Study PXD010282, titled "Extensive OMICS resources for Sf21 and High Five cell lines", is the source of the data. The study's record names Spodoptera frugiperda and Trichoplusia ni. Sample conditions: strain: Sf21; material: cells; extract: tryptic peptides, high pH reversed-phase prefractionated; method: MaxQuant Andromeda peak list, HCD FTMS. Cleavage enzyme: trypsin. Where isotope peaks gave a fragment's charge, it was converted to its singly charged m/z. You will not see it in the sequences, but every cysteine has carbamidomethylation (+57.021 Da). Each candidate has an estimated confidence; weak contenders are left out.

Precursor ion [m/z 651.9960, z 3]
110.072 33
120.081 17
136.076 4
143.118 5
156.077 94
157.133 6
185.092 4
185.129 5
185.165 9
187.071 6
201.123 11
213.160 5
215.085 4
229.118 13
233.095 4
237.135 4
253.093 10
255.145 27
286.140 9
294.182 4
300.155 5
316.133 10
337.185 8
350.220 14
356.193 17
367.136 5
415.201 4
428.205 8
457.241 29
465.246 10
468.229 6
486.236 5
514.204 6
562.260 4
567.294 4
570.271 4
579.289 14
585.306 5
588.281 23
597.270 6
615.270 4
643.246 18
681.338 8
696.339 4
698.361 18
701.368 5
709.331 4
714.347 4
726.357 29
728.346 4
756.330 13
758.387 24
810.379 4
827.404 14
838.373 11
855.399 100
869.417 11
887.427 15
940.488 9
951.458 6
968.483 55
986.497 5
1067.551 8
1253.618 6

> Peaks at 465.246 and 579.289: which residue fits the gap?
Difference 114.043, in line with asparagine (N) (residue mass 114.043).

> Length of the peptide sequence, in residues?
It contains 17 residues.

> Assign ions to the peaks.
  156.077 y1
  255.145 y2
  356.193 y3
  457.241 y4
  588.281 y5
  701.368 y6
  758.387 y7
  887.427 y8
  986.497 y9
  213.160 b2
  350.220 b3
  465.246 b4
  579.289 b5
  726.357 b6
  855.399 b7
  428.205 b7++
  968.483 b8
  1067.551 b9
  1253.618 b11
  237.135 y2-H2O
  570.271 y5-H2O
  869.417 y8-H2O
  562.260 b5-NH3
  709.331 b6-NH3
  838.373 b7-NH3
  951.458 b8-NH3
  185.165 a2
  698.361 a6
  827.404 a7
  940.488 a8
  187.071 int(EG)
  201.123 int(TV)
  215.085 int(MT-H2O)
  229.118 int(VE)
  233.095 int(MT)
  253.093 int(HD)
  286.140 int(VEG)
  300.155 int(EGL)
  367.136 int(HDN)
  514.204 int(HDNF)
  110.072 immonium H
  120.081 immonium F

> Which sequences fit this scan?
1. VIHDNFEIVEGLMTTVH (very strong, 99%)

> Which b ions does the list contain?
b2, b3, b4, b5, b6, b7, b8, b9 and b11.